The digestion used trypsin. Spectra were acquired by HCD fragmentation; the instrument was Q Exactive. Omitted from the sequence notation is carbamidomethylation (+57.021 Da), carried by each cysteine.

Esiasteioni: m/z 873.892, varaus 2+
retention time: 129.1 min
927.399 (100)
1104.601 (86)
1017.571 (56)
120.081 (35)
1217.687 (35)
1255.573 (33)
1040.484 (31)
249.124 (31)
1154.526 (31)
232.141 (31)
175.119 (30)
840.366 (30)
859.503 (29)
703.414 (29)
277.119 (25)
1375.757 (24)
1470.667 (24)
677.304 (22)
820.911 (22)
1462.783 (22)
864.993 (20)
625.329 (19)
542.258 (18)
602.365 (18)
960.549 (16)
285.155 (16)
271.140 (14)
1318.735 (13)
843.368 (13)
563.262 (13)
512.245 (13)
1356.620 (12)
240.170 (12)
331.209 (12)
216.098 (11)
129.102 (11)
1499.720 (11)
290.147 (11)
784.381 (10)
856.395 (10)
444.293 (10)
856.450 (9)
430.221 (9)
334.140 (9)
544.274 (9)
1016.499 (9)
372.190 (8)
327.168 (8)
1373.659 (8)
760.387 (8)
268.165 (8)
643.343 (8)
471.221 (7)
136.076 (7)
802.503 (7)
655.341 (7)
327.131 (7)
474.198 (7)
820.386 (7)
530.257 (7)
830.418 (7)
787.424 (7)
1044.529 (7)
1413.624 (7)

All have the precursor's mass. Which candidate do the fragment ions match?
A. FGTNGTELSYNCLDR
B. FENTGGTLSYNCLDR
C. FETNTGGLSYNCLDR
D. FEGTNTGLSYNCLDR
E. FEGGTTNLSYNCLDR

Result: E, FEGGTTNLSYNCLDR. Counting the matched b and y ions gives 8 for A, 12 for B, 12 for C, 12 for D and 14 for E.

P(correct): 99%
What each peak is: 927.399 = y7, 120.081 = imm F, 1255.573 = y10, 1040.484 = y8, 249.124 = a2, 1154.526 = y9, 175.119 = y1, 840.366 = y6, 277.119 = b2, 1470.667 = y13, 677.304 = y5, 563.262 = y4, 1356.620 = y11, 216.098 = int GGT, 290.147 = y2, 334.140 = b3, 136.076 = imm Y, 474.198 = b5-18, 820.386 = b8